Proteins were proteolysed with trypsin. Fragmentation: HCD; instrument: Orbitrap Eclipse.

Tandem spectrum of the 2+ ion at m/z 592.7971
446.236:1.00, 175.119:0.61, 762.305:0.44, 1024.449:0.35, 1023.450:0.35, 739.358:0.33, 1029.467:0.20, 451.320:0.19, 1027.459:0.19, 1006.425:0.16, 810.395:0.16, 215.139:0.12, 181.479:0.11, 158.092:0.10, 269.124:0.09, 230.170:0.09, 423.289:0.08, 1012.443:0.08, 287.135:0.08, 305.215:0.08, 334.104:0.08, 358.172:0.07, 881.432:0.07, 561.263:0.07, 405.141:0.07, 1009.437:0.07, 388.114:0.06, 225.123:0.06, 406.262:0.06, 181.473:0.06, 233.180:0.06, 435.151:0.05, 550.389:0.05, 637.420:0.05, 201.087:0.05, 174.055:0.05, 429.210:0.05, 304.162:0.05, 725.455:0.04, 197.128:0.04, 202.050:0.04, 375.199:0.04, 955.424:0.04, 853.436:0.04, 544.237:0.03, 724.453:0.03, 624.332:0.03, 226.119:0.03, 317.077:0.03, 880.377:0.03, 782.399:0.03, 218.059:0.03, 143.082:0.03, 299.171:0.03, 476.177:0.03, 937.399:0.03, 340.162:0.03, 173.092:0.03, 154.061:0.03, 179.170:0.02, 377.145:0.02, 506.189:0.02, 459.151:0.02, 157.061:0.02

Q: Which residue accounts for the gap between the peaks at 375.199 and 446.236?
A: Gap of 71.037 observed, consistent with residue mass 71.037 for alanine (A).

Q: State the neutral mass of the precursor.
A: The calculation (m/z − 1.00728) × 2 returns 1183.580 Da.

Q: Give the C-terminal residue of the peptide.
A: Residue: arginine (R).

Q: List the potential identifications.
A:
1. [+304.2071]-TW[+31.9898]DAAER [good]

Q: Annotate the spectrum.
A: 446.24 [y4] | 175.12 [y1] | 762.31 [y6-NH3] | 739.36 [b3] | 810.40 [b4] | 158.09 [y1-NH3] | 287.14 [y2-NH3] | 305.22 [cleaved tag] | 334.10 [int(W[+31.9898]D)] | 358.17 [y3-NH3] | 881.43 [b5] | 561.26 [y5] | 405.14 [int(W[+31.9898]DA)] | 406.26 [b1] | 201.09 [int(AE)] | 429.21 [y4-NH3] | 304.16 [y2] | 375.20 [y3] | 853.44 [a5] | 544.24 [y5-NH3] | 624.33 [b2] | 782.40 [a4] | 143.08 [int(AA)] | 476.18 [int(W[+31.9898]DAA)] | 173.09 [int(AE-CO)]

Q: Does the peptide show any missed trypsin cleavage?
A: No, none.

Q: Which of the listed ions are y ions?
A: y1, y2, y3, y4 and y5.

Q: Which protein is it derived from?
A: Versican core protein (VCAN, P13611, Homo sapiens), residues 3189 to 3195; the same sequence is also encoded elsewhere (other genes: 1).

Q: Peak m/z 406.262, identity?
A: You are looking at b1 at m/z 406.262, which corresponds to the first residue (T), charge 1+.